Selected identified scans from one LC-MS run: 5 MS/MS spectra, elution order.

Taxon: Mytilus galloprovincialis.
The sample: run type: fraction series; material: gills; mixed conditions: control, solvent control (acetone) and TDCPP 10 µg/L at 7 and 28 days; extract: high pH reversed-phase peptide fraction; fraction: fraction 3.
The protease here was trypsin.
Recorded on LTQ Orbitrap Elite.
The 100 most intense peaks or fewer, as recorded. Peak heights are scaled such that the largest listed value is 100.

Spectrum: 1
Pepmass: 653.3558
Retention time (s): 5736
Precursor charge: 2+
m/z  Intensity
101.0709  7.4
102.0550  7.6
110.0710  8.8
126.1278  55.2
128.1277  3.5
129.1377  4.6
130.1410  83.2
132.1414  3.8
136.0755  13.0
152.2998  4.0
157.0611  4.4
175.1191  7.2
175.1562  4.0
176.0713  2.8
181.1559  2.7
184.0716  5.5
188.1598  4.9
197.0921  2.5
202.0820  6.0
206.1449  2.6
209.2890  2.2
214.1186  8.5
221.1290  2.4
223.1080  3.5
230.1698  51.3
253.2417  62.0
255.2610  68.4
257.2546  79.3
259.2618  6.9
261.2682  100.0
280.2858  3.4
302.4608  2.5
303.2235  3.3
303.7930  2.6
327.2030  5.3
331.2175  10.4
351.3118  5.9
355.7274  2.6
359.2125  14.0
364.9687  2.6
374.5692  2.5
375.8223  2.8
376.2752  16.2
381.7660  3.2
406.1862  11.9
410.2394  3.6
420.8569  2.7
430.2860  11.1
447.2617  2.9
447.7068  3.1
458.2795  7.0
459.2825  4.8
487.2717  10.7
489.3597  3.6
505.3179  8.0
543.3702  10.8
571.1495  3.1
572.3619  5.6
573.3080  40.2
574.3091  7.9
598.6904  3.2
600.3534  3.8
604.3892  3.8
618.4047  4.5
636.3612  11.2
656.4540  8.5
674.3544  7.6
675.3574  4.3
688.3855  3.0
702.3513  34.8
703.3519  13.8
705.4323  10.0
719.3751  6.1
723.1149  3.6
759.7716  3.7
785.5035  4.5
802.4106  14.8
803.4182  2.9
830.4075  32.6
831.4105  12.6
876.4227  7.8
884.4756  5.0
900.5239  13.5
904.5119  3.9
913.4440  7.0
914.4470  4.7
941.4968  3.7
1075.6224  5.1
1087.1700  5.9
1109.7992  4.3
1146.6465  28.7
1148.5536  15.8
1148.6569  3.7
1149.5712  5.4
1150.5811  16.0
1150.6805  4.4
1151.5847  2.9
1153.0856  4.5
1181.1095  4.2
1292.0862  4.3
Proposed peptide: [TMT6plex]-TVLIEDAC[Carbamidomethyl]R
Certainty: strong
Close rivals: none close
Explained peaks: imm E 102.0550 | reporter 126.1278 | reporter 128.1277 | reporter 129.1377 | reporter 130.1410 | y1+ 175.1191 | intact tag 230.1698 | a1+ 303.2235 | b1+ 331.2175 | y3+ 406.1862 | b2+ 430.2860 | b3+ 543.3702 | b4+ 656.4540 | b5+ 785.5035 | y7+ 876.4227 | b6+ 900.5239

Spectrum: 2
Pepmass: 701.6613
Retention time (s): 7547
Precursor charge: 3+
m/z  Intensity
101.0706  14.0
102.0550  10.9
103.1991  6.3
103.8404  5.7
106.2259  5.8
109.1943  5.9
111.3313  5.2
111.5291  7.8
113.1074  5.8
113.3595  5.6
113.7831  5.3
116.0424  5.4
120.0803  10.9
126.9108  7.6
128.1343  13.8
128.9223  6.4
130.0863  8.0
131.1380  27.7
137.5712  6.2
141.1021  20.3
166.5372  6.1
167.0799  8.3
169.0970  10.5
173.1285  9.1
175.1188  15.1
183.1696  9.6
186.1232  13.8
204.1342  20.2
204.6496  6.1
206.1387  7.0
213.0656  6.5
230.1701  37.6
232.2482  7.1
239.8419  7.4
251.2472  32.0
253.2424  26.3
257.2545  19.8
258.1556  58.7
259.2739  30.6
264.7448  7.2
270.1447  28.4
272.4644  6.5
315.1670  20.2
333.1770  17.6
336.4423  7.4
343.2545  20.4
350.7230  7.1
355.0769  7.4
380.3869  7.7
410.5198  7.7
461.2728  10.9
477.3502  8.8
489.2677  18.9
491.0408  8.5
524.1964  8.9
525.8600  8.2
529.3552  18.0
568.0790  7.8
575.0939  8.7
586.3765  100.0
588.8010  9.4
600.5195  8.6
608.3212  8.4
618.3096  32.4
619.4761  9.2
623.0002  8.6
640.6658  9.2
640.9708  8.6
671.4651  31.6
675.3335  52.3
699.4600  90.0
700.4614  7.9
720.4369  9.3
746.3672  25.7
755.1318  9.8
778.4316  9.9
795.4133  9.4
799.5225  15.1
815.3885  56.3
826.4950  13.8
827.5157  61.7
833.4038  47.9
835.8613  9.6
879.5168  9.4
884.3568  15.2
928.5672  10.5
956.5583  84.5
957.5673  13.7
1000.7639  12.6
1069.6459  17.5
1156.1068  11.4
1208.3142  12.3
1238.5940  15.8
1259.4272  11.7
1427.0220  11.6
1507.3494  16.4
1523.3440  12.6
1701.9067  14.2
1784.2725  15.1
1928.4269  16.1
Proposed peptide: [TMT6plex]-C[Carbamidomethyl]VEGASVSSIC[Carbamidomethyl]EFGDTR
Certainty: strong
Close rivals: none close
Explained peaks: imm E 102.0550 | imm F 120.0803 | reporter 128.1343 | reporter 131.1380 | y1+ 175.1188 | intact tag 230.1701 | y2-H2O+ 258.1556 | int. GASV 315.1670 | a2+ 461.2728 | b2+ 489.2677 | b3+ 618.3096 | b4+ 675.3335 | b5+ 746.3672 | b6-H2O+ 815.3885 | b6+ 833.4038 | y7+ 884.3568

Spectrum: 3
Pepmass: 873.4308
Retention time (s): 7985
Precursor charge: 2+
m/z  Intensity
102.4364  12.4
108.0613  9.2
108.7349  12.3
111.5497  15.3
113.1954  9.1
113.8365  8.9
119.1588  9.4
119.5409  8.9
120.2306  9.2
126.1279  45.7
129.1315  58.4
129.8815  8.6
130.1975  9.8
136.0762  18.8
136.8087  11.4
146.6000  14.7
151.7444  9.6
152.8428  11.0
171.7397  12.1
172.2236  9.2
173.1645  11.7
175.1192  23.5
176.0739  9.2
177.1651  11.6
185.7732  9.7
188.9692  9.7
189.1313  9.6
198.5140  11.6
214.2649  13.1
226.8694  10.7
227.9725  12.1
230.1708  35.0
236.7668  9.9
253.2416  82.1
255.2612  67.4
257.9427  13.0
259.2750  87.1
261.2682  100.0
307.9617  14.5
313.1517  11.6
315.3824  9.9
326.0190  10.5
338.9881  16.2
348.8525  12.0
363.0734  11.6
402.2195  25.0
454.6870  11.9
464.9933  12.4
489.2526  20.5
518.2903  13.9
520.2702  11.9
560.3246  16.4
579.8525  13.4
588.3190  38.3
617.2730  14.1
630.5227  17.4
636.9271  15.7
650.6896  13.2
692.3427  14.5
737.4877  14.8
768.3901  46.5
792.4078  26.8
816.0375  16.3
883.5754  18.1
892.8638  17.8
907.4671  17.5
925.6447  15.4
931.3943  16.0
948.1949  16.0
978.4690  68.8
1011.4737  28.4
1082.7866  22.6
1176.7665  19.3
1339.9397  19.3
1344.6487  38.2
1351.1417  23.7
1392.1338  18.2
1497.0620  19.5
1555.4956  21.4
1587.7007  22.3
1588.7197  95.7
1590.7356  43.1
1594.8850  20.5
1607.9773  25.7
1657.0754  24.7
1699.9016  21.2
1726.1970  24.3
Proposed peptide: [TMT6plex]-GDSVFGADYSTLER
Certainty: very strong
Close rivals: none close
Explained peaks: reporter 126.1279 | reporter 129.1315 | imm Y 136.0762 | y1+ 175.1192 | intact tag 230.1708 | b2+ 402.2195 | b3+ 489.2526 | y4+ 518.2903 | a4+ 560.3246 | b4+ 588.3190 | y6+ 768.3901 | b6+ 792.4078 | b8+ 978.4690 | y9+ 1011.4737 | y12+ 1344.6487

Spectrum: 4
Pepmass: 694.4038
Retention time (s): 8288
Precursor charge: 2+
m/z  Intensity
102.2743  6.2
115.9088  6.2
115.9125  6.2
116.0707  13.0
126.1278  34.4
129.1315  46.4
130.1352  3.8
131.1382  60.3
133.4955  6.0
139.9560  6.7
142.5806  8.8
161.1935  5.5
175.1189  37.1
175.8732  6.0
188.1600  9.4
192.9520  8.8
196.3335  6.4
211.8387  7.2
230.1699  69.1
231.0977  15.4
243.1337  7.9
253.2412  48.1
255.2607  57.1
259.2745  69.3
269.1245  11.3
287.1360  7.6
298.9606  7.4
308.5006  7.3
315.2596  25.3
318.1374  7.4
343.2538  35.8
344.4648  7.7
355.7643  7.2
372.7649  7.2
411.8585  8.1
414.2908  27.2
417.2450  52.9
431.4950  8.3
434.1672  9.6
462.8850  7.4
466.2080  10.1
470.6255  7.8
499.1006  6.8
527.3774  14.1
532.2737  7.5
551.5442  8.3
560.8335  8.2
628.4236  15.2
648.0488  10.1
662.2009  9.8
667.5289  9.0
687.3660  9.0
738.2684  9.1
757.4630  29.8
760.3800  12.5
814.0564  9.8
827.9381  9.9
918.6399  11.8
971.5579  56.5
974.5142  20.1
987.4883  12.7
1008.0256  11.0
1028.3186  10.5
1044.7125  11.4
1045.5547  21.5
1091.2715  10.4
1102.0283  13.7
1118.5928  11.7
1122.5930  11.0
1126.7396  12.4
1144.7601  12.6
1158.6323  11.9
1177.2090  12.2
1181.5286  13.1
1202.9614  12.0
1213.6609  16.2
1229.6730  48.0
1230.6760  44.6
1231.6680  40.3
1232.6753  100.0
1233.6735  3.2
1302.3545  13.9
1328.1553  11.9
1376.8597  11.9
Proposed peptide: [TMT6plex]-LAITEVDLER
Certainty: very strong
Close rivals: none close
Explained peaks: reporter 126.1278 | reporter 129.1315 | reporter 130.1352 | reporter 131.1382 | y1+ 175.1189 | intact tag 230.1699 | y2-NH3+ 287.1360 | a1+ 315.2596 | b1+ 343.2538 | b2+ 414.2908 | y3+ 417.2450 | b3+ 527.3774 | y4+ 532.2737 | b4+ 628.4236 | b5+ 757.4630 | y6+ 760.3800 | b7+ 971.5579 | y8+ 974.5142 | y9+ 1045.5547

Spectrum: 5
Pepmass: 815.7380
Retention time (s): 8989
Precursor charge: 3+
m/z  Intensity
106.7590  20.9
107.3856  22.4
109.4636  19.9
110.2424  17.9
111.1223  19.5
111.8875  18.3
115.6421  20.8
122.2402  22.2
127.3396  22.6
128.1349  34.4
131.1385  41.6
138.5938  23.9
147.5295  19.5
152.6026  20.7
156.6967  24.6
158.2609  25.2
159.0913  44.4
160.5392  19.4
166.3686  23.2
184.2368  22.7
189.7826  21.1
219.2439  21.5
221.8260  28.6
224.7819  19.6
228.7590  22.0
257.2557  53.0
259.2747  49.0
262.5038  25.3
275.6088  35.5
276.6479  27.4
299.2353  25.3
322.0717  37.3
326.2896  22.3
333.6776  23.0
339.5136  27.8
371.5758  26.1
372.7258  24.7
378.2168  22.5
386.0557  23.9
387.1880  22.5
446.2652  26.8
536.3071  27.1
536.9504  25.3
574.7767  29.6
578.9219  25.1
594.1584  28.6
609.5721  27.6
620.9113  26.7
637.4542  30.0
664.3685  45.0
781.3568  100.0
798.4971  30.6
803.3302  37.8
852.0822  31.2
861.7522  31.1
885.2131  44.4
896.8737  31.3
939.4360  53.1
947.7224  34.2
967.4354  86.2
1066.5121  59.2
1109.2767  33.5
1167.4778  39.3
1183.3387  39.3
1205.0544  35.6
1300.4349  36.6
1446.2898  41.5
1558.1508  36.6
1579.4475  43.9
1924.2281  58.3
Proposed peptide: [TMT6plex]-GSYDEWVVTEDGTIQC[Carbamidomethyl]K[TMT6plex]
Certainty: strong
Close rivals: none close
Explained peaks: reporter 128.1349 | reporter 131.1385 | imm W 159.0913 | y2+ 536.3071 | y3+ 664.3685 | b5+ 781.3568 | a6+ 939.4360 | b6+ 967.4354 | b7+ 1066.5121